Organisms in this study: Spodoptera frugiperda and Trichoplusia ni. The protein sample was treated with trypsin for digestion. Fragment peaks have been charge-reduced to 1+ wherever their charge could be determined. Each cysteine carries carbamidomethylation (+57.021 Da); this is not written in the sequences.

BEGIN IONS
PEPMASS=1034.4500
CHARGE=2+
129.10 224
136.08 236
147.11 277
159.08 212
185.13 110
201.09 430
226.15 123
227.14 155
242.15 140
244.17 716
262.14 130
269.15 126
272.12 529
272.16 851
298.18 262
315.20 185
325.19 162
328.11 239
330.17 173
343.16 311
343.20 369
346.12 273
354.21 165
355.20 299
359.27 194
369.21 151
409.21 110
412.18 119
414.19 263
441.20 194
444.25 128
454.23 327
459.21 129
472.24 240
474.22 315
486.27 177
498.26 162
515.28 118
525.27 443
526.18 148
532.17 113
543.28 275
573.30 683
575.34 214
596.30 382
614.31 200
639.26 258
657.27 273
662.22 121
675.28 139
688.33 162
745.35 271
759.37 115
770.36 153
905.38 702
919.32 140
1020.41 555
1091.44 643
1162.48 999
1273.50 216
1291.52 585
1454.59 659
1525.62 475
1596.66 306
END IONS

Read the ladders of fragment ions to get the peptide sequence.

A precursor at m/z 1034.4500 with charge 2+ means a neutral mass of 2066.885 Da.

y ladder as read from the C-terminus, with water plus a proton (19.018) as the base:
y1 147.11: +128.09 = K
y2 244.17: +97.06 = P
y4 486.27: +242.10 = a gap that could be N + Q
y5 573.30: +87.03 = S
y6 688.33: +115.03 = D
y7 745.35: +57.02 = G
y8 905.38: +160.03 = C(+57.02)
y9 1020.41: +115.03 = D
y10 1091.44: +71.03 = A
y11 1162.48: +71.04 = A
y12 1291.52: +129.04 = E
y13 1454.59: +163.07 = Y
y14 1525.62: +71.03 = A
y15 1596.66: +71.04 = A
End of the y ladder to MH+: 471.23 = a gap, left open

b ions, from the N-terminus, starting at a proton (1.007):
b2 159.08: +158.07 = a gap that could be A + S, or G + T
b3 272.16: +113.08 = L/I
b4 343.20: +71.04 = A
b5 472.24: +129.04 = E
b6 543.28: +71.04 = A
b7 614.31: +71.03 = A

Combined: (158.07 Da)LAEAAYEAADCGDS(242.10 Da)PK. These steps give only the mass of each gap. Any L could be I.

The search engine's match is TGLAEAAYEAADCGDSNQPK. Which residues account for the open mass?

158.07: TG, 158.069 by calculation
242.10: NQ, 242.102 by calculation
The peptide's calculated mass is 2066.885 Da.

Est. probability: 99%
Ions assigned: y11 = 1162.48, b3 = 272.16, y2 = 244.17, y8 = 905.38, y5 = 573.30, y13 = 1454.59, y10 = 1091.44, y12 = 1291.52, y9 = 1020.41, AEA internal = 272.12, y14 = 1525.62, b6-H2O = 525.27, AE internal = 201.09, b7-H2O = 596.30, b4 = 343.20, b5-H2O = 454.23, AEAA internal = 343.16, y15 = 1596.66, y3-NH3 = 355.20, y1 = 147.11, b6 = 543.28, y7 = 745.35, b5 = 472.24, imm. Y = 136.08, y1-H2O = 129.10, b2 = 159.08, b7 = 614.31, a4 = 315.20, y4 = 486.27, y3-H2O = 354.21, y6 = 688.33, b4-H2O = 325.19, y2-NH3 = 227.14, GLA internal = 242.15, a5 = 444.25, y2-H2O = 226.15, a6 = 515.28, b8-H2O = 759.37, LA internal = 185.13